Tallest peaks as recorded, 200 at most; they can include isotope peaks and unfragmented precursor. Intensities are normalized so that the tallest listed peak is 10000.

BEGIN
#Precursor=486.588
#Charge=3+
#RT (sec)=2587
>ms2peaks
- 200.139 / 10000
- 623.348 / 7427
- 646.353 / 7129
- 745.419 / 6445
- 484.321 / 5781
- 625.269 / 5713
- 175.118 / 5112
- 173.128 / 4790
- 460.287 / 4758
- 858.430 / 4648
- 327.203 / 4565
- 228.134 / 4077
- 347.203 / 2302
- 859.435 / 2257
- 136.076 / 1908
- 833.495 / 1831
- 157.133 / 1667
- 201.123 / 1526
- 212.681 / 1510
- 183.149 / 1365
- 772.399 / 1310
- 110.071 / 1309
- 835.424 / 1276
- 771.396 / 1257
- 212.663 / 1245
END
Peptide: TRHDDPLYLTAR
Confidence: 90%
Not ruled out: n/a
Molecular formula: C63H100N20O20; Cleavages seen: 5 of 11; Observed mass: 1456.742 Da
Interpreted peaks:
623.35: y5
625.27: b5
175.12: y1
460.29: y4
347.20: y3
136.08: imm. Y
833.50: y7
110.07: imm. H

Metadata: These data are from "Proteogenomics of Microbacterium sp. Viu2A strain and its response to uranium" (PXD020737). The material is from Microbacterium sp. The sample: strain: Viu2A. The digesting enzyme was trypsin. Measured on Q Exactive HF.